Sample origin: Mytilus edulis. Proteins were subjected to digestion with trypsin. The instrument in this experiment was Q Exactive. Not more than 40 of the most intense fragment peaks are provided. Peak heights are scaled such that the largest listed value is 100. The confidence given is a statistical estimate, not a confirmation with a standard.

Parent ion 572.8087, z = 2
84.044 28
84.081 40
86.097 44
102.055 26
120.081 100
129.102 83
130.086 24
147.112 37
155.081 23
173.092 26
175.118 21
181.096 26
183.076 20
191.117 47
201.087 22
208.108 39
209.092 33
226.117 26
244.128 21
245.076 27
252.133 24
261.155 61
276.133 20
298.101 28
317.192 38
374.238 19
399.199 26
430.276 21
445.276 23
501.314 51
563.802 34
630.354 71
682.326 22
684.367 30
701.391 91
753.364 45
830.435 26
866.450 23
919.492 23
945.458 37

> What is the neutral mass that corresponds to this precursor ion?
Subtract 1.00728 from the m/z and multiply the result by 2: 1143.603 Da.

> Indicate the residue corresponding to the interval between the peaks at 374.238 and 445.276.
The gap is 71.038, which matches alanine (A), residue mass 71.037.

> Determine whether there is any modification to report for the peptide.
The answer is no.

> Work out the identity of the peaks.
- 84.04: imm. Q-NH3
- 84.08: imm. K-NH3
- 86.10: imm. L/I
- 120.08: imm. F
- 129.10: y1-H2O+
- 130.09: y1-NH3+
- 147.11: y1+
- 208.11: b2-H2O+
- 209.09: b2-NH3+
- 226.12: b2+
- 244.13: y2-NH3+
- 261.16: y2+
- 276.13: internal FQ
- 374.24: y3+
- 445.28: y4+
- 563.80: p-H2O++
- 682.33: b6-H2O+
- 684.37: y6-NH3+
- 701.39: y6+
- 753.36: b7-H2O+
- 866.45: b8-H2O+
- 919.49: y8+

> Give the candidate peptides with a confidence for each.
QPAFQQALNK 0.99
Probably co-isolated: EADEAEAIAAR (2+, m/z 573.27): y1+ 175.12, b2+ 201.09, y3+ 317.19, y4+ 430.28, y5+ 501.31, y6+ 630.35, y8+ 830.44, y9+ 945.46